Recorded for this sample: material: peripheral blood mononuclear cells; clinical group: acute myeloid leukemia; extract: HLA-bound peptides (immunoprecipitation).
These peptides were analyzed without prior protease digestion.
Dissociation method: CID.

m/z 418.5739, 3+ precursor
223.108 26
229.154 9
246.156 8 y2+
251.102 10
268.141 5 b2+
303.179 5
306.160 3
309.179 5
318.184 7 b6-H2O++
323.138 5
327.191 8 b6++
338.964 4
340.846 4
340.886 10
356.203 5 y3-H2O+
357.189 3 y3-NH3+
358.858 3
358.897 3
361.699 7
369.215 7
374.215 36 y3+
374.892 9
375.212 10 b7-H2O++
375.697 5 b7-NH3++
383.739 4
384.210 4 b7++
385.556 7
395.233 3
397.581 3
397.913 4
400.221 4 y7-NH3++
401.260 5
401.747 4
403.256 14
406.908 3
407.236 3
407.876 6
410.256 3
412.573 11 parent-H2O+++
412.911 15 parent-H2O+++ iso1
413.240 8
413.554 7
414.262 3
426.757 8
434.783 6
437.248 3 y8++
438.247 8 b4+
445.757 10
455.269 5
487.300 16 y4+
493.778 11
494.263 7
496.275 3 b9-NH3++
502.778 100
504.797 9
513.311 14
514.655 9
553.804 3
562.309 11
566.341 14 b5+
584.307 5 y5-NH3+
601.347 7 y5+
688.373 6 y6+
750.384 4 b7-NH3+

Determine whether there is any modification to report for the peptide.
Yes, the peptide carries cyclisation to pyroglutamate on the N-terminus.

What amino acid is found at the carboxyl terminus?
Arginine, i.e. R.

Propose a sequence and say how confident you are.
(-17.03)-QRLGKSNIQAR
Confidence in the match: near certain
Could also be: n/a